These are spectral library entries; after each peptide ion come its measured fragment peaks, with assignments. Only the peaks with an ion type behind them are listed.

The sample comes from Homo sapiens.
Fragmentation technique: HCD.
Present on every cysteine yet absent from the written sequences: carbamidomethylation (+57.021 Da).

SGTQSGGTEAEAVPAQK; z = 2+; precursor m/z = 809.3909
101.071;8 = immonium Q
145.061;3 = b2
147.113;4 = y1
200.102;4 = int. AQ
212.103;4 = int. TQ-H2O
216.098;3 = int. QS
228.097;7 = b3-H2O
230.114;8 = int. TQ
246.109;6 = b3
257.161;3 = y2-H2O
258.146;3 = y2-NH3
275.172;5 = y2
297.154;8 = int. PAQ
346.209;5 = y3
356.156;11 = b4-H2O
374.165;5 = b4
426.235;3 = y4-NH3
443.261;100 = y4
461.199;5 = b5
500.215;3 = b6-H2O
542.329;8 = y5
557.234;3 = b7-H2O
613.367;8 = y6
658.283;2 = b8-H2O
677.829;4 = y14-H2O^2
686.845;2 = y14^2
742.414;6 = y7
787.330;3 = b9-H2O
800.387;4 = prec-H2O^2
805.342;3 = b9
813.448;9 = y8
942.483;5 = y9
1005.412;3 = b11
1043.539;6 = y10
1058.448;3 = b12-H2O
1076.446;6 = b12
1100.557;10 = y11
1157.579;21 = y12
1175.516;4 = b13
1226.601;3 = y13-H2O
1244.613;29 = y13
1355.646;3 = y14-NH3
Confidence: firm, 99%

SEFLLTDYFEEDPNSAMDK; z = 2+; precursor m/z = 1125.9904
217.082;24 = b2
261.159;4 = int. FL
346.140;4 = b3-H2O
364.150;67 = b3
393.177;6 = y3
459.223;5 = b4-H2O
477.234;28 = b4
590.311;5 = b5
616.236;6 = int. PNSAMD
762.344;100 = y7
877.373;21 = y8
1006.407;7 = y9
1135.459;21 = y10
1282.523;35 = y11
1445.574;10 = y12
1560.623;26 = y13
1661.670;46 = y14
1774.752;9 = y15
Confidence: firm, 99%